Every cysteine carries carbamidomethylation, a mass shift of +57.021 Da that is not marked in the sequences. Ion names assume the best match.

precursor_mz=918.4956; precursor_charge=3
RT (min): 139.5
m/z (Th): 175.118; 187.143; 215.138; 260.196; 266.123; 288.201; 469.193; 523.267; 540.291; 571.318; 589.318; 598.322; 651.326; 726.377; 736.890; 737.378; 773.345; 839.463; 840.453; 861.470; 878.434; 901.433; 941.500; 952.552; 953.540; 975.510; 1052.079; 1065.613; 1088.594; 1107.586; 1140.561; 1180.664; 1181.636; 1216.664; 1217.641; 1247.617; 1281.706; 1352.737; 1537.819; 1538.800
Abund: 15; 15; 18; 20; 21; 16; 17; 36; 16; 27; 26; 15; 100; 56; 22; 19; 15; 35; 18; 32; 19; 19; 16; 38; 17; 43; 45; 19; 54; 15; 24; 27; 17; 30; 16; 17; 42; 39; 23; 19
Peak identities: 260.20 = y2; 589.32 = y5; 726.38 = y6; 839.46 = y7; 952.55 = y8; 1065.61 = y9; 1180.66 = y10; 1281.71 = y11; 1352.74 = y12; 1537.82 = y14; 1052.08 = y20 2+; 523.27 = b4; 651.33 = b5; 861.47 = b7; 975.51 = b9; 1088.59 = b10; 1216.66 = b11; 736.89 = b14 2+; 1247.62 = b23 2+; 571.32 = y5-H2O; 1107.59 = y21-NH3 2+; 266.12 = internal-HQ
Sequence: [Formyl]-IMIHQPLGGIQGQATDIIIHAEEIK
Match confidence: very likely
PTMs: formylation on the N-terminus
Elemental formula: C122H201N33O37S
Matched intensity: 71%
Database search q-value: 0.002
Protein's organism: Aquifex aeolicus

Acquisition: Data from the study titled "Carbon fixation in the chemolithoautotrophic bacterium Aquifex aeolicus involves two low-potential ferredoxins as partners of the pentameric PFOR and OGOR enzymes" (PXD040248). The analysed material came from Aquifex aeolicus. Cells lysed, total soluble and membrane proteins solubilised in 5% SDS, trypsin digested on S-Trap micro columns; nano-LC C18 (EASY-spray) on Q Exactive Plus, top-10 data-dependent acquisition, Proteome Discoverer/Sequest search. Recorded for this sample: strain: VF5; material: cells; medium: SME mineral medium with thiosulfate under H2/CO2; time: late exponential phase; extract: total protein extract (5% SDS), S-Trap digestion. Enzymatic digestion was performed using trypsin. Precursor fragmentation: HCD.